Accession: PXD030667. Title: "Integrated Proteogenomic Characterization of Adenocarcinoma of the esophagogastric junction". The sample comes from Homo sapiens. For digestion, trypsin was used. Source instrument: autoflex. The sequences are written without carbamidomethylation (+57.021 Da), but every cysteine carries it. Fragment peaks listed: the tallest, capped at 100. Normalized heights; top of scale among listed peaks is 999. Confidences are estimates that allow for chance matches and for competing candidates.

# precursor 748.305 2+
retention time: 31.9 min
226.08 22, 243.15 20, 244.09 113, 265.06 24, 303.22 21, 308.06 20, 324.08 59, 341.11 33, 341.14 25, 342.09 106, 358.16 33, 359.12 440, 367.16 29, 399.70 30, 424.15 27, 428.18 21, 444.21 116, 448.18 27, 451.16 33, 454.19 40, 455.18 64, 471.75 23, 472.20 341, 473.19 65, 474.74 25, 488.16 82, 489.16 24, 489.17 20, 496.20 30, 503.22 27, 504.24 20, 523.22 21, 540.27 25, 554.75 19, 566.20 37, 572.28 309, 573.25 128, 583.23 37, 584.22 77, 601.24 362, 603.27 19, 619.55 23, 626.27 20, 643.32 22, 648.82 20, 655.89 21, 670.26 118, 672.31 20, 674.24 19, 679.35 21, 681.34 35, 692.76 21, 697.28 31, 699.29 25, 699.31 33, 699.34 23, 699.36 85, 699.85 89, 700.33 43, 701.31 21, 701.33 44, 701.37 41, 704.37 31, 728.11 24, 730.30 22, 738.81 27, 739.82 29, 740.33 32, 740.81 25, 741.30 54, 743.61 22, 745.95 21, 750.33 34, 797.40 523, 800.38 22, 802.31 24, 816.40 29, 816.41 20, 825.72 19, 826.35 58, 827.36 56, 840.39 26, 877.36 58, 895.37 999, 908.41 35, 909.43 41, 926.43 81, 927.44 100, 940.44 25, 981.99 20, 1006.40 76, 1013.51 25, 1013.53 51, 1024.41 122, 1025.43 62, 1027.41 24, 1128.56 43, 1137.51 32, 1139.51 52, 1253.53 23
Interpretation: DQDLEPGAPS[Phospho]MGAK
ID confidence: near certain
Other contenders: none
Mods: phosphorylation on S10; Theoretical neutral mass: 1494.6062 Da; Explained intensity: 67%; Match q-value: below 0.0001; From protein: Bifunctional glutamate/proline--tRNA ligase (EPRS1, P07814); Position in protein: 1464-1477; Species: Homo sapiens; Measured neutral mass: 1494.595 Da; Residues the ladder does not order: D1-Q2, P6-G7, P9-K14
Interpreted peaks:
670.26  y_6+
741.30  y_7+
895.37  y_9+
448.18  y_9++
1024.41  y_10+
1137.51  y_11+
244.09  b_2+
359.12  b_3+
472.20  b_4+
601.24  b_5+
826.35  b_8+
572.28  y_6-H3PO4+
643.32  y_7-H3PO4+
700.33  y_8-H3PO4+
797.40  y_9-H3PO4+
877.36  y_9-H2O+
926.43  y_10-H3PO4+
1006.40  y_10-H2O+
226.08  b_2-H2O+
341.11  b_3-H2O+
342.09  b_3-NH3+
454.19  b_4-H2O+
455.18  b_4-NH3+
583.23  b_5-H2O+
584.22  b_5-NH3+
444.21  a_4+
573.25  a_5+
699.31  precursor-H3PO4++
265.06  internal-PS[Phospho]
358.16  internal-DLE